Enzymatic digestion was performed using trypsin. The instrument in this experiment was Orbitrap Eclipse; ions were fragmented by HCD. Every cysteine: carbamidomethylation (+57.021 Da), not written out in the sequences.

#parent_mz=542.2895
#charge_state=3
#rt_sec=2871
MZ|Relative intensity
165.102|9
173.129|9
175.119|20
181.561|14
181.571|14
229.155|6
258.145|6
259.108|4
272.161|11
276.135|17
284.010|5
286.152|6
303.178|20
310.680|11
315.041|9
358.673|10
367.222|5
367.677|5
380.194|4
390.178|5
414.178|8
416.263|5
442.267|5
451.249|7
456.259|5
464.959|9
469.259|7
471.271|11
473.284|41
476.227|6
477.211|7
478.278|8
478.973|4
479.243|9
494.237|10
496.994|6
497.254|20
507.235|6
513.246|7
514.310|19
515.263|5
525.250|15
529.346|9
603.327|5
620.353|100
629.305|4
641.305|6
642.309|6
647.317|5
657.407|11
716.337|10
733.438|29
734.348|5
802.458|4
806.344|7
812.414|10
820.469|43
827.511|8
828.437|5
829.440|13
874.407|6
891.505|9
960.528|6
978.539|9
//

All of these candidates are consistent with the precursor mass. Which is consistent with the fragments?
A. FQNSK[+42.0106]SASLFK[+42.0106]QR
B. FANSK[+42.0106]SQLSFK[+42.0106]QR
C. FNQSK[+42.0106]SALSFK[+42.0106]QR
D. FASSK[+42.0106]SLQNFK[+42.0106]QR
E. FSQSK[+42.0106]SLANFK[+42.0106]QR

Selected: A, FQNSK[+42.0106]SASLFK[+42.0106]QR. b and y ions matched: 16 for A, 7 for B, 13 for C, 5 for D and 5 for E.

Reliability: highly likely, 90%
Fragment matches:
ion	m/z
y1	175.119
int. SK[+42.0106]	258.145
b2-NH3	259.108
int. ASL	272.161
b2	276.135
y2-NH3	286.152
y2	303.178
y4(2+)	310.680
b6-H2O(2+)	358.673
y5(2+)	367.222
b6(2+)	367.677
b3	390.178
y3-NH3	456.259
y3	473.284
b4	477.211
y4-NH3	603.327
y4	620.353
b5-H2O	629.305
b5	647.317
b6-H2O	716.337
y5	733.438
b6	734.348
y6-H2O	802.458
y6	820.469
b8-H2O	874.407
y7	891.505
y8-H2O	960.528
y8	978.539